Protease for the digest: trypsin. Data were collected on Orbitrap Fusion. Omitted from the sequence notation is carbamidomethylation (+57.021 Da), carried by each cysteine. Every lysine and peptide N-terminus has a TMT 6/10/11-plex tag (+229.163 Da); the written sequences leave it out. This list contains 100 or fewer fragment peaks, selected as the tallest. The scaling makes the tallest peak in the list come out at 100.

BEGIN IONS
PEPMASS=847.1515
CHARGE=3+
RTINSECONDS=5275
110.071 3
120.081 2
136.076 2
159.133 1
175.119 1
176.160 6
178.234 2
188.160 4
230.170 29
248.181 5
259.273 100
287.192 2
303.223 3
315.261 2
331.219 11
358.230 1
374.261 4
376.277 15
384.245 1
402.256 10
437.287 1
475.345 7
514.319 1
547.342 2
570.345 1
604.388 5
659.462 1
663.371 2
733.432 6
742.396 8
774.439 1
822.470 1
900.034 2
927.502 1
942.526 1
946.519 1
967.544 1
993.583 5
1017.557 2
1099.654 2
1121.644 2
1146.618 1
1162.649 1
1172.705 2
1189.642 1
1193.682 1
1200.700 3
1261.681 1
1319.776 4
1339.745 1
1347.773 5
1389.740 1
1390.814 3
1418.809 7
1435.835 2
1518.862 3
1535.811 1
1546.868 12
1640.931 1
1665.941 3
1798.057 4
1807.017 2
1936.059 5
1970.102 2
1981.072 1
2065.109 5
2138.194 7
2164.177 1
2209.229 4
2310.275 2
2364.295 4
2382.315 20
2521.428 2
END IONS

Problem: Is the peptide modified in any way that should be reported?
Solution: No reportable modification.

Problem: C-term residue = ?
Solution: Lysine [K].

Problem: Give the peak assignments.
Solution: {"230.170": "intact tag", "376.277": "y1+", "1546.868": "b11+", "331.219": "b1+", "402.256": "b2+", "742.396": "b6+", "2138.194": "y15+", "475.345": "y2+", "1418.809": "b10+", "733.432": "y4+", "1936.059": "b14+", "993.583": "y6+", "604.388": "y3+", "2065.109": "b15+", "1347.773": "b9+", "1319.776": "a9+", "374.261": "a2+", "2209.229": "y16+", "1798.057": "y11+", "303.223": "a1+", "1518.862": "a11+", "1390.814": "a10+", "1200.700": "b8+", "1099.654": "b7+", "120.081": "Imm-F", "1121.644": "y7+", "1970.102": "y13+", "1807.017": "b13+", "1172.705": "a8+", "570.345": "b4+", "1339.745": "y9+", "2164.177": "b16+", "384.245": "b2-H2O+"}

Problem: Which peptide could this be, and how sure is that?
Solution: TAPAGDKTFAQFLEEVK
Posterior probability: 99%

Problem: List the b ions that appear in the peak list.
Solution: b1, b2, b4, b6, b7, b8, b9, b10, b11, b13, b14, b15 and b16.

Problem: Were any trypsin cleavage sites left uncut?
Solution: 1 in total, after K7.